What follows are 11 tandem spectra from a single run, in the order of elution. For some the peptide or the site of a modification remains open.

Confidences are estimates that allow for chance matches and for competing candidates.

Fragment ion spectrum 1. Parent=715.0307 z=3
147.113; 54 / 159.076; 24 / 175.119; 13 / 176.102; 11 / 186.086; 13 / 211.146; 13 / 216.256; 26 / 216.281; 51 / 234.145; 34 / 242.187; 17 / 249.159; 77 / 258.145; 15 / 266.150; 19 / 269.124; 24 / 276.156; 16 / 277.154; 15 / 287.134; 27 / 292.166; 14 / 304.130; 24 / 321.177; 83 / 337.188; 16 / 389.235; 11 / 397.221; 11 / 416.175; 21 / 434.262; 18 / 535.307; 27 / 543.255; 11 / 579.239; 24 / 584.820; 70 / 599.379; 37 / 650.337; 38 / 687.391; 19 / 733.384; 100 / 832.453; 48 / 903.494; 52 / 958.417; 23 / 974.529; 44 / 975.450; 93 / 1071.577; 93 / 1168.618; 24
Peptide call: TGQEYKPGNPPAAVGQNISSK
Match confidence: very strong, 99%
Could also be: nothing close
Formula: C92H147N27O32 | Calculated monoisotopic mass: 2142.0705 Da
Ion assignments: 147.11 (y1), 159.08 (b2), 186.09 (int GQ), 234.15 (y2), 266.15 (int PPA), 269.12 (b3-H2O), 287.13 (b3), 292.17 (int YK), 321.18 (y3), 337.19 (int PPAA), 397.22 (int KPGN), 416.18 (b4), 434.26 (y4), 579.24 (b5), 584.82 (y12 2+), 733.38 (y7), 832.45 (y8), 903.49 (y9), 958.42 (b9-NH3), 974.53 (y10), 975.45 (b9), 1071.58 (y11), 1168.62 (y12)

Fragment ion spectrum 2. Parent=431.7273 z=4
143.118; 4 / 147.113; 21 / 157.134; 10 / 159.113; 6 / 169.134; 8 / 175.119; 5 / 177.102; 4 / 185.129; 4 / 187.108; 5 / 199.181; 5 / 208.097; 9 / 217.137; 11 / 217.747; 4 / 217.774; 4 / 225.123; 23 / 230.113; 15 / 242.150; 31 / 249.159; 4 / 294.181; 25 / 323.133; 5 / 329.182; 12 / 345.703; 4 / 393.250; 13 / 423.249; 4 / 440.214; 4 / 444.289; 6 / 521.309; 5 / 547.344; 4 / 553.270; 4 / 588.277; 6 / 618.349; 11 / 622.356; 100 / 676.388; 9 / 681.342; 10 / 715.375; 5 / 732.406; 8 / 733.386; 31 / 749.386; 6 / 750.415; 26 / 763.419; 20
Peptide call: EGGPLPPGHSVHDGVLR
Match confidence: weak, 60%
Could also be: anything else (weak, 40%)
Ion assignments: 175.12 (y1), 323.13 (b4-H2O), 444.29 (y4)

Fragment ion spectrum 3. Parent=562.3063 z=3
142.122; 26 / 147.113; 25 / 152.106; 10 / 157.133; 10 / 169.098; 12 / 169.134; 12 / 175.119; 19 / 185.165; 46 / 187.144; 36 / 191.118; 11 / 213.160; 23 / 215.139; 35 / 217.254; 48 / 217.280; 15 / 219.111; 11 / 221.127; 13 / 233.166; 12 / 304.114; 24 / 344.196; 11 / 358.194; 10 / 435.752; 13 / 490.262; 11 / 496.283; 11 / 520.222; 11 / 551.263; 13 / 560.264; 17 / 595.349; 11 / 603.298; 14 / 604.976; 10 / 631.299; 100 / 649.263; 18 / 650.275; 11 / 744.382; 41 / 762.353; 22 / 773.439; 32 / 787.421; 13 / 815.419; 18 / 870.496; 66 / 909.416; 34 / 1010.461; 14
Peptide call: RSMGGAAIAPPTSLVEK
Match confidence: strong, 90%
Could also be: nothing close
Formula: C72H125N21O23S | Calculated monoisotopic mass: 1683.8978 Da
Ion assignments: 147.11 (y1), 358.19 (y3-NH3), 435.75 (y8 2+), 560.26 (b6), 595.35 (int PPTSLV), 631.30 (b7), 744.38 (b8), 773.44 (y7), 787.42 (a9), 815.42 (b9), 870.50 (y8)

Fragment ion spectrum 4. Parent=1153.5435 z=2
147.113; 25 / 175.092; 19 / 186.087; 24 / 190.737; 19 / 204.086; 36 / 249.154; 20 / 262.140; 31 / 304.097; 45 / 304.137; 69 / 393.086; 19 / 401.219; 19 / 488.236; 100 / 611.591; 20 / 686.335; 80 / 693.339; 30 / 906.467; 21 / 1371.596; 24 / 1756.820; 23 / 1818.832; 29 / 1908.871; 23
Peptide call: GFITMALNSC[Carbamidomethyl]HTSSLPTPEDK
Match confidence: strong, 90%
Could also be: nothing close
Formula: C98H156N26O34S2 | Calculated monoisotopic mass: 2305.0719 Da
Ion assignments: 147.11 (y1), 262.14 (y2), 401.22 (b4-H2O), 488.24 (y4), 686.34 (y6), 1756.82 (y16), 1818.83 (b17)

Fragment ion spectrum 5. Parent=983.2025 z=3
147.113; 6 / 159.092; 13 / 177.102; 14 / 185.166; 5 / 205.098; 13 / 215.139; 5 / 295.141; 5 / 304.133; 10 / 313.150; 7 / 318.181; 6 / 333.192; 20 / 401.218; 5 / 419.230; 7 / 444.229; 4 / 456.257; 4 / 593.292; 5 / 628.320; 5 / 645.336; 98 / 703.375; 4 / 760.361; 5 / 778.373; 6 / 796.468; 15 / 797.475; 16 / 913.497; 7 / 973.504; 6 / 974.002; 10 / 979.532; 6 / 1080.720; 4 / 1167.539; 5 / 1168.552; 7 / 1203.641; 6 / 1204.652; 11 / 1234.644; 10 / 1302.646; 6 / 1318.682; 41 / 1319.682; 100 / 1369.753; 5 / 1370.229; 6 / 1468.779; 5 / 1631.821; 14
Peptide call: VLGESPVPHTVLNLKEPLFVGGAPDFSK
Match confidence: weak, 60%
Could also be: anything else (weak, 40%)
Ion assignments: 147.11 (y1), 185.17 (a2), 593.29 (y5), 760.36 (y8-H2O), 778.37 (y8), 1234.64 (y12)

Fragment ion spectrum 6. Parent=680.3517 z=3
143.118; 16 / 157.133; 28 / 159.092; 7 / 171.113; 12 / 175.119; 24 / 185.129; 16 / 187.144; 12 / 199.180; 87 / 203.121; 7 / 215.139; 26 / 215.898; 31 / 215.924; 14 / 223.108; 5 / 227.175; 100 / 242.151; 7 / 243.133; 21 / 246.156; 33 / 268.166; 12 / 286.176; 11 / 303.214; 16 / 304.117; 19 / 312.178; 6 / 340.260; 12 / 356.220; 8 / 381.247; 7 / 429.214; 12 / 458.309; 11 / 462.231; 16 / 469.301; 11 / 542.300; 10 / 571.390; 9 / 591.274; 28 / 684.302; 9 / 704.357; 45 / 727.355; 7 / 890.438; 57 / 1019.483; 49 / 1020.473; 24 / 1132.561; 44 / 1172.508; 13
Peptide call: ALTLLQNITNC[Carbamidomethyl]LNEEHR
Match confidence: strong, 90%
Could also be: nothing close
Formula: C85H143N27O29S | Calculated monoisotopic mass: 2038.0266 Da
Ion assignments: 157.13 (a2), 175.12 (y1), 185.13 (b2), 268.17 (b3-H2O), 286.18 (b3), 312.18 (y2), 381.25 (b4-H2O), 684.30 (y5), 1172.51 (y9)
Probable co-eluting peptide: ILIEWLETDAR (2+), giving 227.18 (b2), 246.16 (y2), 340.26 (b3), 462.23 (y4), 469.30 (b4), 591.27 (y5), 704.36 (y6), 890.44 (y7), 1019.48 (y8), 1132.56 (y9)

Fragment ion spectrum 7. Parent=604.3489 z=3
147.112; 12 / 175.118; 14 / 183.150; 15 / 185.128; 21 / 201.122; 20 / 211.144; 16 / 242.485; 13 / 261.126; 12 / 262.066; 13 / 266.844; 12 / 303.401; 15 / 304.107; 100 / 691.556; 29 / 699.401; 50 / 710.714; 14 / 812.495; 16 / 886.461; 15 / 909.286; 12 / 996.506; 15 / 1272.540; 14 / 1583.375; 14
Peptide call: IAEVGGVPYLLPLVNEK
Match confidence: strong, 90%
Could also be: nothing close
Formula: C85H139N19O24 | Calculated monoisotopic mass: 1810.0240 Da
Ion assignments: 147.11 (y1), 185.13 (b2), 699.40 (y6), 886.46 (b9)

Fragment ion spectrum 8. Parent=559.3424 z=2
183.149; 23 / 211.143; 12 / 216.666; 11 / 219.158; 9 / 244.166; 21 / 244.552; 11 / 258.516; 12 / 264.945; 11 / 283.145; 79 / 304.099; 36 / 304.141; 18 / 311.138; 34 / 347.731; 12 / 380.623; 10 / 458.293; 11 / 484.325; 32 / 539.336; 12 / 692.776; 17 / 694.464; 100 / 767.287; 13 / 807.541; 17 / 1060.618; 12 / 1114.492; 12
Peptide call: FYLPILVPR
Match confidence: strong, 90%
Could also be: nothing close
Formula: C57H88N12O11 | Calculated monoisotopic mass: 1116.6696 Da
Ion assignments: 183.15 (int LP-CO), 211.14 (int LP), 283.15 (a2), 311.14 (b2), 347.73 (y6 2+), 484.33 (y4), 694.46 (y6), 807.54 (y7)

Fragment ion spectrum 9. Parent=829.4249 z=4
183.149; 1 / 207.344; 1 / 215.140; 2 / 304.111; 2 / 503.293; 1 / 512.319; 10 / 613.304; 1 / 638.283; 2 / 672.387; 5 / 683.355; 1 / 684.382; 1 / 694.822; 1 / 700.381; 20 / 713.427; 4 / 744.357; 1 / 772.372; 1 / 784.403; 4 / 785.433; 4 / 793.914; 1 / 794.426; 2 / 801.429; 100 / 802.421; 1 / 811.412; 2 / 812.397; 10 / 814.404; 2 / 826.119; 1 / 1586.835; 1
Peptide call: ELEESHDQHAVLVLQPAVEAFFLVHATER
Match confidence: weak, 60%
Could also be: anything else (weak, 40%)
Ion assignments: 215.14 (a2), 613.30 (y5), 638.28 (b11 2+), 694.82 (b12 2+), 744.36 (b13 2+), 793.91 (y14 2+), 1586.84 (y14)

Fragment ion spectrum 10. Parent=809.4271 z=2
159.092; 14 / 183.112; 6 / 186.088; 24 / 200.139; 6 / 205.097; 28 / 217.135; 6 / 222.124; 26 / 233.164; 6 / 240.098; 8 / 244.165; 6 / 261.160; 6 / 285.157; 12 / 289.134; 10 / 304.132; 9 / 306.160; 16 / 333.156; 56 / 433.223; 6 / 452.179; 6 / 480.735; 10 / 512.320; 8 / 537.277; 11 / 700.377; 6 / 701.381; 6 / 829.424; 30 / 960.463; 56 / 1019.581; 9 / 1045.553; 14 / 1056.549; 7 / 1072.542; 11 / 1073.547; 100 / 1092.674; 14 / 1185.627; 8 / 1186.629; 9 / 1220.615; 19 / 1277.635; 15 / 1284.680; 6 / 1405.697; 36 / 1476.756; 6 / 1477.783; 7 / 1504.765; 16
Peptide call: WFVLSNGLLSYYR
Match confidence: strong, 90%
Could also be: nothing close
Formula: C79H112N18O19 | Calculated monoisotopic mass: 1616.8351 Da
Ion assignments: 159.09 (immonium W), 306.16 (a2), 433.22 (b3), 1072.54 (y9), 1185.63 (y10), 1186.63 (y10 isotope), 1284.68 (y11)

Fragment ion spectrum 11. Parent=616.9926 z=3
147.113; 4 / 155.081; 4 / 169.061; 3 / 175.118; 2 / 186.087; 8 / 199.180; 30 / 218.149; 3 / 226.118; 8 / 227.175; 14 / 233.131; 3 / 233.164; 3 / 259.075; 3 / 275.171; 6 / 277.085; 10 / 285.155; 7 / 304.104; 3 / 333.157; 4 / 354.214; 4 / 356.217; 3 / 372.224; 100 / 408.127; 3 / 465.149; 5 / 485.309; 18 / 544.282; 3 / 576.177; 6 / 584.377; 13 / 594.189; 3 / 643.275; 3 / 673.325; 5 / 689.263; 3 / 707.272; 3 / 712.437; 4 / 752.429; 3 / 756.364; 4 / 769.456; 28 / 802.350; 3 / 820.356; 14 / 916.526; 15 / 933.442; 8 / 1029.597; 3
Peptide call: LLEGMEM[Oxidation]IFGQVIPGAK
Match confidence: very strong, 98%
Could also be: nothing close
Formula: C83H137N19O24S2 | Calculated monoisotopic mass: 1847.9525 Da
Ion assignments: 147.11 (y1), 155.08 (int PG), 186.09 (int GQ), 199.18 (a2), 218.15 (y2), 226.12 (int PGA), 227.18 (b2), 259.08 (int EM[Oxidation]-H2O), 275.17 (y3), 277.09 (int EM[Oxidation]), 285.16 (int GQV), 333.16 (int FGQ), 354.21 (y4-H2O), 356.22 (b3), 372.22 (y4), 408.13 (int MEM[Oxidation]), 465.15 (int GMEM[Oxidation]), 485.31 (y5), 544.28 (b5), 584.38 (y6), 673.33 (b6), 712.44 (y7), 752.43 (y8-NH3), 756.36 (b7-CH4SO), 769.46 (y8), 802.35 (b7-H2O), 820.36 (b7), 916.53 (y9), 933.44 (b8)

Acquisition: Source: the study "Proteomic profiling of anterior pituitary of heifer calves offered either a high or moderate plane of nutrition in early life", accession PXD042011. The biological source of the sample is Bos taurus. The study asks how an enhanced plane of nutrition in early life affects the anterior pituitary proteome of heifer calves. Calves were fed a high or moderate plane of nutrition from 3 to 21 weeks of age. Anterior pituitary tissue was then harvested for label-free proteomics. Experimental condition: material: anterior pituitary; time: 21 weeks of age. Peptides were produced with trypsin as the protease. MS/MS on Q Exactive HF, fragmentation by HCD.